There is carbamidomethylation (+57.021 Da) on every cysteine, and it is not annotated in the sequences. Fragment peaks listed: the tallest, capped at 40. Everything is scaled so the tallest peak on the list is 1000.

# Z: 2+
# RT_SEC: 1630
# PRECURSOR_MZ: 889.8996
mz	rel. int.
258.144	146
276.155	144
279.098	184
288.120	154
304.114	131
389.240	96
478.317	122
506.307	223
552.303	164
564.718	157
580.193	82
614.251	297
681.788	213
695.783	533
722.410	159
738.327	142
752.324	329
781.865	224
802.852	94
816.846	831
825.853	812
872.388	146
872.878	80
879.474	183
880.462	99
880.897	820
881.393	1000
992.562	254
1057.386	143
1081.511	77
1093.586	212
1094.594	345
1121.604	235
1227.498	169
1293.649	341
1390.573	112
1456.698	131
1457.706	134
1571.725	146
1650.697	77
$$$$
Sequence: SEALNAFGNDAVYIEK with a calcium ion in place of two protons (+37.947 Da) (unlocalised)
Confidence: tentative
Neutral mass: 1777.785 Da
Matched peaks: 881.393 precursor-NH3++; 880.897 precursor-H2O++; 781.865 y14++; 1227.498 b12+; 552.303 y4+; 722.410 y6+; 288.120 b3+; 258.144 y2-H2O+; 276.155 y2+; 1057.386 b10+; 1390.573 b13+; 389.240 y3+

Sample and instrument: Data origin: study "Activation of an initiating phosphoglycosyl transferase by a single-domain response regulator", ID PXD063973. The material is from Myxococcus xanthus DK 1622. Sample conditions: strain: DK1622 background; material: cells. Protein digestion was performed with trypsin. The spectra come from Orbitrap Exploris 480, and fragmentation was by HCD.